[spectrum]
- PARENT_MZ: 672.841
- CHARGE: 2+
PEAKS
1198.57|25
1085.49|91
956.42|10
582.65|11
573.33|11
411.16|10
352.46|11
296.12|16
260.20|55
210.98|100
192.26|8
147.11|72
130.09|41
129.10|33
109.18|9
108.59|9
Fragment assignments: 147.11: y1, 260.20: y2, 573.33: y5, 1085.49: b10, 1198.57: b11, 129.10: y1-H2O, 130.09: y1-NH3
Ranking:
1. ELDRNGSPSEIK (90%)
Mods: none
Formula: C55H93N17O22
Monoisotopic mass: 1343.6681 Da
Cleavages seen: 3 of 11
Precursor neutral mass: 1343.667 Da
Order not shown by the fragments: E1-S7, P8-E10

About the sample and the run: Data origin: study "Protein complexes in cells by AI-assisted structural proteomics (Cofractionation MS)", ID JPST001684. Organism(s): Bacillus subtilis subsp. subtilis str. 168. Experimental condition: strain: 168. Cleavage enzyme: trypsin. Mass spectrometer used: Q Exactive.